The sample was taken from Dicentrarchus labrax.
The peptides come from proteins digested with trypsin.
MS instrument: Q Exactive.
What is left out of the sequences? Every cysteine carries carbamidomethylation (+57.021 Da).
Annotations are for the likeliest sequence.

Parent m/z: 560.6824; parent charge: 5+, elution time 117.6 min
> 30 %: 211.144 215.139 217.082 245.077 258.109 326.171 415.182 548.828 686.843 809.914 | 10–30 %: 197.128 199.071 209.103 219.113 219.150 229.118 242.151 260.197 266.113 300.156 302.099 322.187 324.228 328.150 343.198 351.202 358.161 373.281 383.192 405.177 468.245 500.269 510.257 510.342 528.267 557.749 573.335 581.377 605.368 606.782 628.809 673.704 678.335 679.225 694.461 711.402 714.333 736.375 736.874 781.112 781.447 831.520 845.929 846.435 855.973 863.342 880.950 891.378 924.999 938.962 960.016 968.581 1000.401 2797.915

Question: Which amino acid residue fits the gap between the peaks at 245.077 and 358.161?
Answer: Here the gap is 113.084, a match for leucine or isoleucine (L/I) with its residue mass of 113.084.

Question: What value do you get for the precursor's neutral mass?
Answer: 2798.376 Da, the result of (m/z minus 1.00728) times 5.

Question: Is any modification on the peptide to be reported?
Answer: No modifications to list.

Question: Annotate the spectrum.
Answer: 209.103: int. AH, 211.144: int. PI, 217.082: a2, 219.113: int. AF, 229.118: int. ID, 245.077: b2, 258.109: int. DAA, 260.197: y2, 300.156: int. ELG, 322.187: int. HIA, 326.171: int. PID, 358.161: b3, 373.281: y3, 383.192: int. GPID, 405.177: int. DAAF, 415.182: b4, 468.245: int. PIDAA, 500.269: a5, 510.257: b5-18, 510.342: y4, 528.267: b5, 581.377: y5, 678.335: y11-17^2, 686.843: y11^2, 694.461: y6, 714.333: b7, 736.375: y12^2, 736.874: y12^2 M+1, 809.914: y13^2, 831.520: y7, 880.950: y15^2, 968.581: y8

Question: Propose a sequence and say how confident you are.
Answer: DELGIEGPIDAAFVCEDHHIAHLIK, 99%